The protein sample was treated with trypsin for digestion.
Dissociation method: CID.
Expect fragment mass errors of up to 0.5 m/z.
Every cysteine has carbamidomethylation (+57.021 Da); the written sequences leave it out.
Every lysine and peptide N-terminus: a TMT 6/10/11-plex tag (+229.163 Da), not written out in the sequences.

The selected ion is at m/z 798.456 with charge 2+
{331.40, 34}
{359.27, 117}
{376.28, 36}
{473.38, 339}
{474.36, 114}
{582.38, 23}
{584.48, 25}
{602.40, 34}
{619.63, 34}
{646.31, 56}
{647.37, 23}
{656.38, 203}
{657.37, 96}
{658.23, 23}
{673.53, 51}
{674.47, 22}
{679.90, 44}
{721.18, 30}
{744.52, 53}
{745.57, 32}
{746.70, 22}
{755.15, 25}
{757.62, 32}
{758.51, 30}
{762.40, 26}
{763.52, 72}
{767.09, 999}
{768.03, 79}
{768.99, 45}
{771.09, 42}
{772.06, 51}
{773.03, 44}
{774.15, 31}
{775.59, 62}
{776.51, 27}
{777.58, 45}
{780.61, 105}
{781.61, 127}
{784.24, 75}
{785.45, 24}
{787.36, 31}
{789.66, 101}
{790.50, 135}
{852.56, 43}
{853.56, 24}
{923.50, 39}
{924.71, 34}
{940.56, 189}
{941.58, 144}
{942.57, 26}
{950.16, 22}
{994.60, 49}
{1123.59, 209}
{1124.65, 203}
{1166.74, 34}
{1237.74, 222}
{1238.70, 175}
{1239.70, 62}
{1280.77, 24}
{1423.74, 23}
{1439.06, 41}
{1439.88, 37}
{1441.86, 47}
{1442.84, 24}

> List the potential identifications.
{"EPAEPVAAEPK": "99%"}

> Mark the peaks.
331.40 a1, 359.27 b1, 376.28 y1, 473.38 y2, 474.36 y2 M+1, 584.48 y3-H2O, 602.40 y3, 656.38 b4, 657.37 b4 M+1, 673.53 y4, 674.47 y4 M+1, 744.52 y5, 745.57 y5 M+1, 789.66 parent-H2O++, 852.56 b6, 853.56 b6 M+1, 923.50 b7, 940.56 y7, 941.58 y7 M+1, 994.60 b8, 1123.59 b9, 1237.74 y10, 1238.70 y10 M+1

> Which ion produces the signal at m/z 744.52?
m/z 744.52 corresponds to y5, i.e. the last 5 residues (AAEPK), charge 1+.